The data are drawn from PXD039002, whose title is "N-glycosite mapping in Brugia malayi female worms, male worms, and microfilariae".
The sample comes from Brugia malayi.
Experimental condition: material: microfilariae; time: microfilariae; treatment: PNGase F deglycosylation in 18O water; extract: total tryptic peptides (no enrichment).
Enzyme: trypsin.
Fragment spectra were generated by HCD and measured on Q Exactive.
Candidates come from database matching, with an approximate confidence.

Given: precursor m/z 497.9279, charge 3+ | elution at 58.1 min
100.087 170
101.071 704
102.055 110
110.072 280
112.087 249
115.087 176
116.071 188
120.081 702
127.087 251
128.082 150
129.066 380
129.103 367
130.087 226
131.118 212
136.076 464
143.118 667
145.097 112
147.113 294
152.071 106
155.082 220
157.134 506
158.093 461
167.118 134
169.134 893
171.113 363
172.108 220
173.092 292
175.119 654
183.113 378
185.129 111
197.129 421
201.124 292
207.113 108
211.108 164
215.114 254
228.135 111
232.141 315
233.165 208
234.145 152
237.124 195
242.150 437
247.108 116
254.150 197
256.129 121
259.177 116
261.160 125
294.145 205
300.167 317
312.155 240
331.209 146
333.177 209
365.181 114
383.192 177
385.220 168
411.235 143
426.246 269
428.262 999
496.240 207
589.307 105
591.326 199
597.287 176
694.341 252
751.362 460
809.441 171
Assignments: {"102.06": "a1", "129.10": "y1-H2O", "130.09": "y1-NH3", "136.08": "Y immonium", "147.11": "y1", "201.12": "a2", "211.11": "b2-H2O", "312.16": "b3-H2O", "333.18": "y3", "383.19": "b4-H2O", "496.24": "y4", "597.29": "y5", "694.34": "y6", "751.36": "y7"}
Top candidate: EVTAVAGIGPTYGEK, good
Modified residues: none | Chemical formula: C66H106N16O23 | Monoisotopic mass: 1490.7617 Da | Error: +0.1 ppm | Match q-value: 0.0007